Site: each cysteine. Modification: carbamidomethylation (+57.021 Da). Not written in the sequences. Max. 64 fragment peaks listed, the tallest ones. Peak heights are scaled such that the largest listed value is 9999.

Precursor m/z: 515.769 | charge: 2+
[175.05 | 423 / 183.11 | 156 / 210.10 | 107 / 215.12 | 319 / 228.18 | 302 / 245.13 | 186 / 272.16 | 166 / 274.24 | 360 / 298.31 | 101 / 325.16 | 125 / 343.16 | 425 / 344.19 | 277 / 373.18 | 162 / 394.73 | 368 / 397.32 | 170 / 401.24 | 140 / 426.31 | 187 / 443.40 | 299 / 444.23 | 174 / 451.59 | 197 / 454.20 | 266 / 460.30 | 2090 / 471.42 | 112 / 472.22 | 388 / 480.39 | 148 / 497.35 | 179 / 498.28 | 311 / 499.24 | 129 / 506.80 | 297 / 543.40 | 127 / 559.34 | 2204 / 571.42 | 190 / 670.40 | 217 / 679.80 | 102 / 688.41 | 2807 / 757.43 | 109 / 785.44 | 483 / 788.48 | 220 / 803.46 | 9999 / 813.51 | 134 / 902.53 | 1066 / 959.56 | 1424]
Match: AGVDEVWVR
P(correct): 0.99
Mods: none | Backbone bonds with an ion: 8 of 8 | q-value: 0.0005 | Neutral mass: 1029.523 Da | Order not fixed by the main ion series: none
Assigned peaks:
  175.05 y1
  228.18 b3
  274.24 y2
  343.16 b4
  454.20 b5-H2O
  460.30 y3
  472.22 b5
  506.80 parent-H2O(2+)
  559.34 y4
  670.40 y5-H2O
  688.41 y5
  757.43 b7
  785.44 y6-H2O
  803.46 y6
  902.53 y7
  959.56 y8

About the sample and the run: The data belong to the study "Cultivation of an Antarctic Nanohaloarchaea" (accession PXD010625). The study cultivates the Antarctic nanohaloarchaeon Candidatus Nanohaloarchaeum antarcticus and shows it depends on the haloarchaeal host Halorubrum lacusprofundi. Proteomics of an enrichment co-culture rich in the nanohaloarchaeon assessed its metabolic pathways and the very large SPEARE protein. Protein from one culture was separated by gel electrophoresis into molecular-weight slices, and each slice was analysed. Conditions of this sample: run type: fraction series; organism: Candidatus Nanohaloarchaeum antarcticus with Halorubrum lacusprofundi (enrichment co-culture); material: cells (whole cell protein extract); extract: SDS-PAGE gel slice, in-gel trypsin digest; fraction: gel slice 175-315 kDa. Protease for the digest: trypsin. Instrument = Orbitrap Fusion Lumos. Fragment masses are of low resolution, good to about 0.5 m/z.